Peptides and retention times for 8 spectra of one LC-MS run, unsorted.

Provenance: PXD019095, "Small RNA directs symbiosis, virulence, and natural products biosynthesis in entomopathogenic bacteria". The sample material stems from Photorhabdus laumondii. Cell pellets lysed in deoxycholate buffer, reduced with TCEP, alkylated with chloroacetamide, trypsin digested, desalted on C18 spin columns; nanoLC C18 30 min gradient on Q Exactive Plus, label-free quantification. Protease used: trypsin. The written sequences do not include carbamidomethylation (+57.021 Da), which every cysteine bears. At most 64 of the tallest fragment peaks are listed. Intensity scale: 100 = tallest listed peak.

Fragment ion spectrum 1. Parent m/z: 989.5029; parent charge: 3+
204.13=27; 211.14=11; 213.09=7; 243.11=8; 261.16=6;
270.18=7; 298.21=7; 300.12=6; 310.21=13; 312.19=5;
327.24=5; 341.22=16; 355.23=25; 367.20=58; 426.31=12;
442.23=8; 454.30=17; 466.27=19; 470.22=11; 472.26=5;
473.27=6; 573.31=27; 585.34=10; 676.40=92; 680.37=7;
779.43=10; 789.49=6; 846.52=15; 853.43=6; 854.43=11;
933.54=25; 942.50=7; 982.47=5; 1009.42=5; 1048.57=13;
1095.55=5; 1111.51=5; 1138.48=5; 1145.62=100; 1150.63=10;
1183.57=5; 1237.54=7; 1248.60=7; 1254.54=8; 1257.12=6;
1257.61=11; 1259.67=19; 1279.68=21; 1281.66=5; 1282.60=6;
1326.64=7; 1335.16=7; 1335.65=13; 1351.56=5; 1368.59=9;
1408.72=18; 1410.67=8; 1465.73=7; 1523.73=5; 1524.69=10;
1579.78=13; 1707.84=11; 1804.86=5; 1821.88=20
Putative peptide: AIIGVMVESHLEEGNQNPDSGLPLVYGK (firm)
Fragment matches:
204.13=27 y2; 211.14=11 internal LP; 213.09=7 internal PD; 243.11=8 internal NQ; 261.16=6 ?;
270.18=7 internal IGV; 298.21=7 b3; 300.12=6 internal PDS; 310.21=13 internal PLV; 312.19=5 ?;
327.24=5 a4; 341.22=16 ?; 355.23=25 b4; 367.20=58 y3; 426.31=12 a5;
442.23=8 ?; 454.30=17 b5; 466.27=19 y4; 470.22=11 internal PDSGL; 472.26=5 ?;
473.27=6 internal PLVY; 573.31=27 y11(2+); 585.34=10 b6; 676.40=92 y6; 680.37=7 ?;
779.43=10 ?; 789.49=6 y7; 846.52=15 y8; 853.43=6 ?; 854.43=11 b16(2+);
933.54=25 y9; 942.50=7 ?; 982.47=5 ?; 1009.42=5 ?; 1048.57=13 y10;
1095.55=5 ?; 1111.51=5 ?; 1138.48=5 ?; 1145.62=100 y11; 1150.63=10 b11;
1183.57=5 ?; 1237.54=7 ?; 1248.60=7 y23-17(2+); 1254.54=8 ?; 1257.12=6 ?;
1257.61=11 ?; 1259.67=19 y12; 1279.68=21 b12; 1281.66=5 ?; 1282.60=6 ?;
1326.64=7 y25-17(2+); 1335.16=7 ?; 1335.65=13 ?; 1351.56=5 ?; 1368.59=9 ?;
1408.72=18 b13; 1410.67=8 ?; 1465.73=7 b14; 1523.73=5 ?; 1524.69=10 ?;
1579.78=13 b15; 1707.84=11 b16; 1804.86=5 b17-17; 1821.88=20 b17
Recorded at 62.1 min

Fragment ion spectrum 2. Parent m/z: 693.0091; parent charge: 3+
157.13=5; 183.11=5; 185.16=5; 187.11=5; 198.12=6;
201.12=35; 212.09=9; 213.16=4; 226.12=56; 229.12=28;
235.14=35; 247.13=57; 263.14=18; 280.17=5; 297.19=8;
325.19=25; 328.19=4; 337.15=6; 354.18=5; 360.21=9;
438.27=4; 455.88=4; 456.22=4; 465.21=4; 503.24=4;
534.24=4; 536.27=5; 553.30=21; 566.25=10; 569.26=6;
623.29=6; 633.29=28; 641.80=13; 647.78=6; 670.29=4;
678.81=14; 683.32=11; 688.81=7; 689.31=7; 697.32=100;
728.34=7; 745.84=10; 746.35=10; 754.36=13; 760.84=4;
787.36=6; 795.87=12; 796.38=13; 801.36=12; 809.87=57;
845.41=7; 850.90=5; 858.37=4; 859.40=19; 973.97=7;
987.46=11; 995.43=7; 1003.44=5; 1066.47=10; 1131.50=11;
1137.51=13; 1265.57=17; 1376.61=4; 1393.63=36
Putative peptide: VYAGSEHNHAAQQPQVLDI (firm)
Fragment matches:
157.13=5 ?; 183.11=5 ?; 185.16=5 internal VL-28; 187.11=5 ?; 198.12=6 internal QP-28;
201.12=35 ?; 212.09=9 ?; 213.16=4 internal VL; 226.12=56 internal QP; 229.12=28 y2-18;
235.14=35 a2; 247.13=57 y2; 263.14=18 b2; 280.17=5 ?; 297.19=8 ?;
325.19=25 internal PQV; 328.19=4 internal VLD; 337.15=6 ?; 354.18=5 internal QQP; 360.21=9 y3;
438.27=4 internal PQVL; 455.88=4 ?; 456.22=4 ?; 465.21=4 ?; 503.24=4 ?;
534.24=4 ?; 536.27=5 ?; 553.30=21 internal PQVLD; 566.25=10 ?; 569.26=6 b11(2+);
623.29=6 ?; 633.29=28 b12(2+); 641.80=13 ?; 647.78=6 ?; 670.29=4 ?;
678.81=14 ?; 683.32=11 ?; 688.81=7 b13-17(2+); 689.31=7 b13-17(2+) iso1; 697.32=100 b13(2+);
728.34=7 ?; 745.84=10 b14(2+); 746.35=10 b14(2+) iso1; 754.36=13 ?; 760.84=4 ?;
787.36=6 ?; 795.87=12 ?; 796.38=13 ?; 801.36=12 b15-17(2+); 809.87=57 b15(2+);
845.41=7 ?; 850.90=5 b16-17(2+); 858.37=4 b8; 859.40=19 b16(2+); 973.97=7 ?;
987.46=11 ?; 995.43=7 b9; 1003.44=5 ?; 1066.47=10 b10; 1131.50=11 ?;
1137.51=13 b11; 1265.57=17 b12; 1376.61=4 ?; 1393.63=36 b13
Recorded at 33.0 min

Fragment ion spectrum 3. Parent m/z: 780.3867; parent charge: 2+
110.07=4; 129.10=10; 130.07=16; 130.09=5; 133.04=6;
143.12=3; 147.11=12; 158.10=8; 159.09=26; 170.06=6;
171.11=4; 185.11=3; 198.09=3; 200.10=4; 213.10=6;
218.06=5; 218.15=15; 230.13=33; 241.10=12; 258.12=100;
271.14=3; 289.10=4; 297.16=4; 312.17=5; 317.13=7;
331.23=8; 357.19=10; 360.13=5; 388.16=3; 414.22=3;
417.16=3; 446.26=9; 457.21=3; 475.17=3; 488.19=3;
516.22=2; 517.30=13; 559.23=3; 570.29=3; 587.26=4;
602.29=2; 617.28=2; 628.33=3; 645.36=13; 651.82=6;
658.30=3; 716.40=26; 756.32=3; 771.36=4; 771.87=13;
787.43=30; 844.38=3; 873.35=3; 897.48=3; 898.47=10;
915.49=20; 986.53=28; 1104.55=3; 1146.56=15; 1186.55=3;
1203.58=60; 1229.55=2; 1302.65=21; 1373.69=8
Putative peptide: WAVGCAQAAQADIAK (firm)
Fragment matches:
110.07=4 ?; 129.10=10 y1-18; 130.07=16 ?; 130.09=5 y1-17; 133.04=6 C(cam) immonium;
143.12=3 internal AV-28; 147.11=12 y1; 158.10=8 ?; 159.09=26 W immonium; 170.06=6 ?;
171.11=4 internal AV; 185.11=3 ?; 198.09=3 ?; 200.10=4 internal AQ; 213.10=6 ?;
218.06=5 internal GC; 218.15=15 y2; 230.13=33 a2; 241.10=12 ?; 258.12=100 b2;
271.14=3 internal AQA; 289.10=4 internal GCA; 297.16=4 ?; 312.17=5 ?; 317.13=7 internal VGC;
331.23=8 y3; 357.19=10 b3; 360.13=5 internal CAQ; 388.16=3 internal AVGC; 414.22=3 b4;
417.16=3 internal GCAQ; 446.26=9 y4; 457.21=3 ?; 475.17=3 ?; 488.19=3 ?;
516.22=2 ?; 517.30=13 y5; 559.23=3 ?; 570.29=3 ?; 587.26=4 ?;
602.29=2 y12(2+); 617.28=2 ?; 628.33=3 y6-17; 645.36=13 y6; 651.82=6 y13(2+);
658.30=3 ?; 716.40=26 y7; 756.32=3 b7-17; 771.36=4 ?; 771.87=13 precursor-17(2+);
787.43=30 y8; 844.38=3 b8; 873.35=3 ?; 897.48=3 y9-18; 898.47=10 y9-17;
915.49=20 y9; 986.53=28 y10; 1104.55=3 ?; 1146.56=15 y11; 1186.55=3 y12-17;
1203.58=60 y12; 1229.55=2 b12; 1302.65=21 y13; 1373.69=8 y14
Recorded at 33.7 min

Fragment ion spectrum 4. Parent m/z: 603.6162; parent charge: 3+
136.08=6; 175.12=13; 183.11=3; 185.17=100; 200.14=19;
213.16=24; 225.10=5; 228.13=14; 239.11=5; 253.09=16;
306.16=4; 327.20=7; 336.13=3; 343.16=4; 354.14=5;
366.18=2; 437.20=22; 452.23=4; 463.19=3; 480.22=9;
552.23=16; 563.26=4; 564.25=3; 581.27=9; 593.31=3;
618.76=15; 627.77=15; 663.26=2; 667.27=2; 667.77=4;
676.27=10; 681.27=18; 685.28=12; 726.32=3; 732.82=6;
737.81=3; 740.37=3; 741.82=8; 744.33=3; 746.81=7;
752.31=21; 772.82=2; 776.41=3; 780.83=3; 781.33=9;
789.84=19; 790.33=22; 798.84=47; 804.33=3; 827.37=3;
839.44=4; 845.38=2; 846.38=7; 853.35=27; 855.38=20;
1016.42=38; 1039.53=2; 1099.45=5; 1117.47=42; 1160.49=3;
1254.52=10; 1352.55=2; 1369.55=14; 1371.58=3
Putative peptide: VINIDHTYTAEDMMR (firm)
Fragment matches:
136.08=6 Y immonium; 175.12=13 y1; 183.11=3 ?; 185.17=100 a2; 200.14=19 internal IN-28;
213.16=24 b2; 225.10=5 internal DH-28; 228.13=14 internal IN; 239.11=5 internal HT; 253.09=16 internal DH;
306.16=4 y2; 327.20=7 b3; 336.13=3 internal DHT-18; 343.16=4 internal NID; 354.14=5 internal DHT;
366.18=2 internal IDH; 437.20=22 y3; 452.23=4 ?; 463.19=3 ?; 480.22=9 internal NIDH;
552.23=16 y4; 563.26=4 ?; 564.25=3 ?; 581.27=9 ?; 593.31=3 ?;
618.76=15 y10-18(2+); 627.77=15 y10(2+); 663.26=2 y5-18; 667.27=2 ?; 667.77=4 ?;
676.27=10 y11-18(2+); 681.27=18 y5; 685.28=12 y11(2+); 726.32=3 ?; 732.82=6 y12-18(2+);
737.81=3 ?; 740.37=3 ?; 741.82=8 y12(2+); 744.33=3 ?; 746.81=7 ?;
752.31=21 y6; 772.82=2 ?; 776.41=3 ?; 780.83=3 ?; 781.33=9 ?;
789.84=19 y13-18(2+); 790.33=22 y13-17(2+); 798.84=47 y13(2+); 804.33=3 ?; 827.37=3 ?;
839.44=4 ?; 845.38=2 ?; 846.38=7 y14-18(2+); 853.35=27 y7; 855.38=20 y14(2+);
1016.42=38 y8; 1039.53=2 b9-18; 1099.45=5 y9-18; 1117.47=42 y9; 1160.49=3 ?;
1254.52=10 y10; 1352.55=2 ?; 1369.55=14 y11; 1371.58=3 ?
Recorded at 37.5 min

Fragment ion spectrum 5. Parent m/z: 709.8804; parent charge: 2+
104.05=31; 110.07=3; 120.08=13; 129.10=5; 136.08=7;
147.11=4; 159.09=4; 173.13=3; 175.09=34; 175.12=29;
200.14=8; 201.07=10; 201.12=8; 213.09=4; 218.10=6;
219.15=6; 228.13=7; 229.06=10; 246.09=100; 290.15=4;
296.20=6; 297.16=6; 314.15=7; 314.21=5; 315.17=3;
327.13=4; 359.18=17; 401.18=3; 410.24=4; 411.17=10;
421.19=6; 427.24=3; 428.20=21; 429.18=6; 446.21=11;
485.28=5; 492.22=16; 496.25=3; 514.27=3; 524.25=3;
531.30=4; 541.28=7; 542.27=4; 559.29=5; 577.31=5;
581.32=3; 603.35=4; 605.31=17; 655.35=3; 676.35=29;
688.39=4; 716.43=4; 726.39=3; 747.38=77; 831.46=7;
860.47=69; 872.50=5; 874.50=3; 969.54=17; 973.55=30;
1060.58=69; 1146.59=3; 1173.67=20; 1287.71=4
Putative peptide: MNISLIAALAMDR (firm)
Fragment matches:
104.05=31 M immonium; 110.07=3 ?; 120.08=13 ?; 129.10=5 ?; 136.08=7 ?;
147.11=4 ?; 159.09=4 ?; 173.13=3 internal IS-28; 175.09=34 ?; 175.12=29 y1;
200.14=8 internal NI-28; 201.07=10 ?; 201.12=8 internal IS; 213.09=4 ?; 218.10=6 a2;
219.15=6 ?; 228.13=7 internal NI; 229.06=10 b2-17; 246.09=100 b2; 290.15=4 y2;
296.20=6 internal ISL-18; 297.16=6 internal NIS-18; 314.15=7 ?; 314.21=5 internal ISL; 315.17=3 internal NIS;
327.13=4 ?; 359.18=17 b3; 401.18=3 ?; 410.24=4 ?; 411.17=10 ?;
421.19=6 y3; 427.24=3 ?; 428.20=21 b4-18; 429.18=6 b4-17; 446.21=11 b4;
485.28=5 ?; 492.22=16 y4; 496.25=3 ?; 514.27=3 ?; 524.25=3 ?;
531.30=4 a5; 541.28=7 b5-18; 542.27=4 b5-17; 559.29=5 b5; 577.31=5 ?;
581.32=3 ?; 603.35=4 ?; 605.31=17 y5; 655.35=3 b6-17; 676.35=29 y6;
688.39=4 ?; 716.43=4 ?; 726.39=3 b7-17; 747.38=77 y7; 831.46=7 ?;
860.47=69 y8; 872.50=5 ?; 874.50=3 ?; 969.54=17 ?; 973.55=30 y9;
1060.58=69 y10; 1146.59=3 ?; 1173.67=20 y11; 1287.71=4 y12
Recorded at 73.2 min

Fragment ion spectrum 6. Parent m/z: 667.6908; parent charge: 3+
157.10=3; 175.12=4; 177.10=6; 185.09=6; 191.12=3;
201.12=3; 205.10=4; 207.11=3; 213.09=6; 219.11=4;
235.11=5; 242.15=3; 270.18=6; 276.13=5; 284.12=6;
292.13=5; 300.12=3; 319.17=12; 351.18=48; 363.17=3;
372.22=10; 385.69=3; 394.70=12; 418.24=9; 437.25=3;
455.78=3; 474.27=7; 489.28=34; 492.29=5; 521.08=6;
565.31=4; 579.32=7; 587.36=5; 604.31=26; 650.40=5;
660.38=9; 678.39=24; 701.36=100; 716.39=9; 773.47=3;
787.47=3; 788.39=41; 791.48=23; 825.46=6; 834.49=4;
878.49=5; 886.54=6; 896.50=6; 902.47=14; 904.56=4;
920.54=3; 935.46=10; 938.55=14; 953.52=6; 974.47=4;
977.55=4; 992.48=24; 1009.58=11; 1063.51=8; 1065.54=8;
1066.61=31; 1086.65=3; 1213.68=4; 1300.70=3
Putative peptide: IGAIHSVIFAGFSPDAVSGR (firm)
Fragment matches:
157.10=3 ?; 175.12=4 y1; 177.10=6 internal GF-28; 185.09=6 internal SP; 191.12=3 internal FA-28;
201.12=3 ?; 205.10=4 internal GF; 207.11=3 internal FS-28; 213.09=6 internal PD; 219.11=4 internal FA;
235.11=5 internal FS; 242.15=3 b3; 270.18=6 ?; 276.13=5 internal FAG; 284.12=6 internal PDA;
292.13=5 internal GFS; 300.12=3 internal SPD; 319.17=12 y3; 351.18=48 y7(2+); 363.17=3 internal AGFS;
372.22=10 ?; 385.69=3 y8-18(2+); 394.70=12 y8(2+); 418.24=9 y4; 437.25=3 internal IHSV;
455.78=3 ?; 474.27=7 ?; 489.28=34 y5; 492.29=5 b5; 521.08=6 ?;
565.31=4 ?; 579.32=7 b6; 587.36=5 ?; 604.31=26 y6; 650.40=5 a7;
660.38=9 b7-18; 678.39=24 b7; 701.36=100 y7; 716.39=9 ?; 773.47=3 b8-18;
787.47=3 ?; 788.39=41 y8; 791.48=23 b8; 825.46=6 ?; 834.49=4 ?;
878.49=5 ?; 886.54=6 ?; 896.50=6 ?; 902.47=14 ?; 904.56=4 ?;
920.54=3 b9-18; 935.46=10 y9; 938.55=14 b9; 953.52=6 ?; 974.47=4 y10-18;
977.55=4 ?; 992.48=24 y10; 1009.58=11 b10; 1063.51=8 y11; 1065.54=8 ?;
1066.61=31 b11; 1086.65=3 ?; 1213.68=4 b12; 1300.70=3 b13
Probable second peptide in the scan: VGLYWELPTTR, 2+, precursor 667.86. Ions: 157.10 b2; 270.18 b3; 474.27 y4; 587.36 y5; 716.39 y6; 902.47 y7; 1065.54 y8
Recorded at 56.7 min

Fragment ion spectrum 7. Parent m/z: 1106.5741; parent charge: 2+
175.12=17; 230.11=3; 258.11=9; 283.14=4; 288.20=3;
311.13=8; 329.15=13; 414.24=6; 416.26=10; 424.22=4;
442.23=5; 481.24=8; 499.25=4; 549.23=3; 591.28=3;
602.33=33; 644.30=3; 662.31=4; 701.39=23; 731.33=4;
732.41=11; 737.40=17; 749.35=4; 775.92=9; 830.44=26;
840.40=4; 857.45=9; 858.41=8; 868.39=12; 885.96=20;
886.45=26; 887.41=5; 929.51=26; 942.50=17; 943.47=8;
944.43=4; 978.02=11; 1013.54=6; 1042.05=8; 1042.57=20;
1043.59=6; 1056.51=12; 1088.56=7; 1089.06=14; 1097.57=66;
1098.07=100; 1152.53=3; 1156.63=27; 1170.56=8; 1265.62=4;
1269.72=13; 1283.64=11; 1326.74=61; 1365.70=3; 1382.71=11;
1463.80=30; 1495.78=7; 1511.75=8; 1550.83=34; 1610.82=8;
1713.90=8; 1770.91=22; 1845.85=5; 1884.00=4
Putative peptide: EGAALGYSHGLNIVEVGEQIR (firm)
Fragment matches:
175.12=17 y1; 230.11=3 a3; 258.11=9 b3; 283.14=4 ?; 288.20=3 y2;
311.13=8 b4-18; 329.15=13 b4; 414.24=6 a5; 416.26=10 y3; 424.22=4 b5-18;
442.23=5 b5; 481.24=8 b6-18; 499.25=4 b6; 549.23=3 ?; 591.28=3 ?;
602.33=33 y5; 644.30=3 b7-18; 662.31=4 b7; 701.39=23 y6; 731.33=4 b8-18;
732.41=11 y13(2+); 737.40=17 ?; 749.35=4 b8; 775.92=9 y14(2+); 830.44=26 y7;
840.40=4 ?; 857.45=9 y15(2+); 858.41=8 ?; 868.39=12 b9-18; 885.96=20 y16(2+);
886.45=26 ?; 887.41=5 ?; 929.51=26 y8; 942.50=17 y17(2+); 943.47=8 ?;
944.43=4 ?; 978.02=11 y18(2+); 1013.54=6 y19(2+); 1042.05=8 y20(2+); 1042.57=20 ?;
1043.59=6 ?; 1056.51=12 b11; 1088.56=7 ?; 1089.06=14 ?; 1097.57=66 precursor-18(2+);
1098.07=100 precursor-17(2+); 1152.53=3 b12-18; 1156.63=27 y10; 1170.56=8 b12; 1265.62=4 b13-18;
1269.72=13 y11; 1283.64=11 b13; 1326.74=61 y12; 1365.70=3 ?; 1382.71=11 b14;
1463.80=30 y13; 1495.78=7 ?; 1511.75=8 b15; 1550.83=34 y14; 1610.82=8 b16;
1713.90=8 y15; 1770.91=22 y16; 1845.85=5 ?; 1884.00=4 y17
Recorded at 51.3 min

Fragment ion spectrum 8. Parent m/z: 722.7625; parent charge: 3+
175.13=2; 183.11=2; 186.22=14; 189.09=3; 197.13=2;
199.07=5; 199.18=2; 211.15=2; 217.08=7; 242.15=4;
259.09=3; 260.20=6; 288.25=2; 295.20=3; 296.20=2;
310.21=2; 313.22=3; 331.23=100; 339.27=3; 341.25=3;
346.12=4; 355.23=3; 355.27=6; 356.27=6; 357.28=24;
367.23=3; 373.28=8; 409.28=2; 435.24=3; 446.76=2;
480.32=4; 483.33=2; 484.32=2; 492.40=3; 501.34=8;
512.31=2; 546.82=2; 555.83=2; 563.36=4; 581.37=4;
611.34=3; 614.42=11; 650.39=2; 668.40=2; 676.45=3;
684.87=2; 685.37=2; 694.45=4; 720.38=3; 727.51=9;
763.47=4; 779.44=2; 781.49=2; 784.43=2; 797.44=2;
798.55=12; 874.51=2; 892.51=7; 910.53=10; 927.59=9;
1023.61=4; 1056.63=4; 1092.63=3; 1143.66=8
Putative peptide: LPVVATLSELSEEALIQILK (firm)
Fragment matches:
175.13=2 ?; 183.11=2 ?; 186.22=14 ?; 189.09=3 ?; 197.13=2 ?;
199.07=5 ?; 199.18=2 ?; 211.15=2 b2; 217.08=7 ?; 242.15=4 ?;
259.09=3 ?; 260.20=6 y2; 288.25=2 ?; 295.20=3 ?; 296.20=2 internal PVV;
310.21=2 b3; 313.22=3 ?; 331.23=100 ?; 339.27=3 ?; 341.25=3 ?;
346.12=4 internal SEE; 355.23=3 internal LIQ; 355.27=6 y3-18; 356.27=6 ?; 357.28=24 ?;
367.23=3 internal PVVA; 373.28=8 y3; 409.28=2 b4; 435.24=3 ?; 446.76=2 ?;
480.32=4 b5; 483.33=2 y4-18; 484.32=2 y4-17; 492.40=3 ?; 501.34=8 y4;
512.31=2 ?; 546.82=2 ?; 555.83=2 ?; 563.36=4 b6-18; 581.37=4 b6;
611.34=3 ?; 614.42=11 y5; 650.39=2 ?; 668.40=2 ?; 676.45=3 b7-18;
684.87=2 ?; 685.37=2 ?; 694.45=4 b7; 720.38=3 ?; 727.51=9 y6;
763.47=4 b8-18; 779.44=2 ?; 781.49=2 b8; 784.43=2 ?; 797.44=2 ?;
798.55=12 y7; 874.51=2 ?; 892.51=7 b9-18; 910.53=10 b9; 927.59=9 y8;
1023.61=4 b10; 1056.63=4 y9; 1092.63=3 b11-18; 1143.66=8 y10
Recorded at 88.9 min